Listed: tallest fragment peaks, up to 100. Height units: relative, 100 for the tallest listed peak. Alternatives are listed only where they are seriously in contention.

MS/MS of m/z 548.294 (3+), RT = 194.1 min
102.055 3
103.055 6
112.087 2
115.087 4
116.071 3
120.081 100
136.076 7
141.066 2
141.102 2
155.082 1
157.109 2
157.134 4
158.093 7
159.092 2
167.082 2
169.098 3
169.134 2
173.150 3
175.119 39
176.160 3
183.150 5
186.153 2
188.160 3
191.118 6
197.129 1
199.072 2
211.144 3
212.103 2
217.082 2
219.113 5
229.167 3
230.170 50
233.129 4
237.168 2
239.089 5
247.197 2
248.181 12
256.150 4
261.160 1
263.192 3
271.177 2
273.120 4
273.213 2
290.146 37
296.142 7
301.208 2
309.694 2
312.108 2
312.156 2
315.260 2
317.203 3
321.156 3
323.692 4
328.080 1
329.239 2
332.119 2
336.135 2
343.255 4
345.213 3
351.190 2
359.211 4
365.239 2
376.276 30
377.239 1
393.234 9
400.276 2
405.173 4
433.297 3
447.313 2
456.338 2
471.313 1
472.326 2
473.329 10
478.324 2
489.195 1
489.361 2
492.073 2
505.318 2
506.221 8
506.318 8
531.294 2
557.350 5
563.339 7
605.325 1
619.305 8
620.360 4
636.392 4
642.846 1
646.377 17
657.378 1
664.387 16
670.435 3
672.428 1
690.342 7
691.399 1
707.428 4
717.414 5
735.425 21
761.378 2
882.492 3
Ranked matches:
1) (+229.16)-YLGTAFAALTDDR | 99%
PTMs: a TMT 6/10/11-plex tag on the N-terminus | Share of listed intensity explained: 64% | Backbone bonds with an ion: 12 of 12 | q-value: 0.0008 | Protein: Peptidyl-prolyl cis-trans isomerase (EMIHUDRAFT_109596, R1DQG9) | Position in protein: 52-64 | Taxon: Emiliania huxleyi | Order not shown by the fragments: none
Peak assignments:
175.119 → y1
290.146 → y2
405.173 → y3
506.221 → y4
619.305 → y5
690.342 → y6
761.378 → y7
393.234 → b1
506.318 → b2
563.339 → b3
664.387 → b4
735.425 → b5
882.492 → b6
157.109 → y1-H2O
158.093 → y1-NH3
273.120 → y2-NH3
489.195 → y4-NH3
646.377 → b4-H2O
717.414 → b5-H2O
365.239 → a1
478.324 → a2
636.392 → a4
707.428 → a5
191.118 → int. AF-CO
199.072 → int. TD-H2O
217.082 → int. TD
219.113 → int. AF
112.087 → imm(R-NH3)
120.081 → imm(F)
136.076 → imm(Y)
230.170 → whole tag

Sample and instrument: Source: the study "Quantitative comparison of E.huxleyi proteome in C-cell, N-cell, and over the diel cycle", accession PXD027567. The specimen is from Emiliania huxleyi. Cells sonicated in SDS buffer, FASP/on-filter tryptic digest, TMT labelling, C18 desalting; nanoLC (EASY-nLC 1000, C18, 4 h gradient) on Q Exactive HF. Protease used: trypsin. Measured on Q Exactive HF (HCD).